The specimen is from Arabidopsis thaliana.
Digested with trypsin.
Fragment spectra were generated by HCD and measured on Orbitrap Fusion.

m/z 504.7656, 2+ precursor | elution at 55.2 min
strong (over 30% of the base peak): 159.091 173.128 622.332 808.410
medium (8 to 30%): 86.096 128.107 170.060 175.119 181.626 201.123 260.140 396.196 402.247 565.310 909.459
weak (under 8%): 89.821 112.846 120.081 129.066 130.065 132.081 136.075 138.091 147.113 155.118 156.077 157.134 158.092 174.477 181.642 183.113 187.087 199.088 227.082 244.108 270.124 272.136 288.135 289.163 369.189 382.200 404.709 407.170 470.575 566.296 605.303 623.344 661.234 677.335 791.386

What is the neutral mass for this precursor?
It is 1007.517 Da, since (m/z − 1.00728) × 2 gives that value.

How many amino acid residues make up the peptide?
Residue count: 8.

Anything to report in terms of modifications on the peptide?
Negative.

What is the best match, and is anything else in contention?
VTWGYINR (0.99)

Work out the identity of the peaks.
imm L/I 86.096, imm Y 136.075, y(1)-NH3 158.092, imm W 159.091, a(2) 173.128, y(1) 175.119, b(2)-H2O 183.113, b(2) 201.123, int. WG 244.108, int. TW-CO 260.140, int. TW-H2O 270.124, y(2)-NH3 272.136, int. TW 288.135, y(2) 289.163, b(3)-H2O 369.189, y(6)-NH3²⁺ 396.196, y(3) 402.247, y(6)²⁺ 404.709, int. WGY 407.170, y(4) 565.310, y(5)-NH3 605.303, y(5) 622.332, y(6)-NH3 791.386, y(6) 808.410, y(7) 909.459

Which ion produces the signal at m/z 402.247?
What appears at m/z 402.247 is y(3), namely the last 3 residues (INR), charge 1+.

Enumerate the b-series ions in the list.
b2.

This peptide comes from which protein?
(thale cress) hypothetical protein (AT9943_LOCUS7035, A0A7G2E9Y2), residues 392 to 399 (shared; other genes: 6).

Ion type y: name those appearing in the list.
y1, y2, y3, y4, y5, y6 and y7.